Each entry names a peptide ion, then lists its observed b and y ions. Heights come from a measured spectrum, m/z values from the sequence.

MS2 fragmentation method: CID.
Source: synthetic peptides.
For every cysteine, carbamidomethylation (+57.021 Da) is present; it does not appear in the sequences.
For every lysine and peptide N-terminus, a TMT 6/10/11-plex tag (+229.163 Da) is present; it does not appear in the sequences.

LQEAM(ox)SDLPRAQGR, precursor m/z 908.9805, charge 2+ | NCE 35
600.36[12] = b3
684.39[6] = y6
797.47[100] = y7
1020.49[62] = b7

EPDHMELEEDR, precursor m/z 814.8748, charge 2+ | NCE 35
290.15[8] = y2
331.16[12] = y5 2+
359.21[34] = b1
419.19[7] = y3
420.20[1] = b5 2+
456.27[1] = b2
484.72[5] = b6 2+
529.73[3] = y8 2+
541.26[4] = b7 2+
548.23[2] = y4
571.29[94] = b3
605.78[5] = b8 2+
635.77[6] = y10 2+
661.32[18] = y5
670.31[5] = b9 2+
708.35[7] = b4
727.82[6] = b10 2+
790.36[7] = y6
839.39[5] = b5
921.40[5] = y7
968.43[14] = b6
1058.46[100] = y8
1081.52[4] = b7
1173.48[1] = y9
1210.56[11] = b8
1270.54[58] = y10
1339.60[12] = b9
1454.63[26] = b10

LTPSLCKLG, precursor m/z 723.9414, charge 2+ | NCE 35
343.25[34] = b1
444.30[42] = b2
502.29[3] = y7 2+
546.38[6] = y3
552.82[3] = y8 2+
628.39[6] = b4
629.88[38] = b7 2+
686.43[31] = b8 2+
706.41[19] = y4
741.47[4] = b5
819.50[6] = y5
901.50[4] = b6
906.53[5] = y6
1003.58[100] = y7
1104.63[43] = y8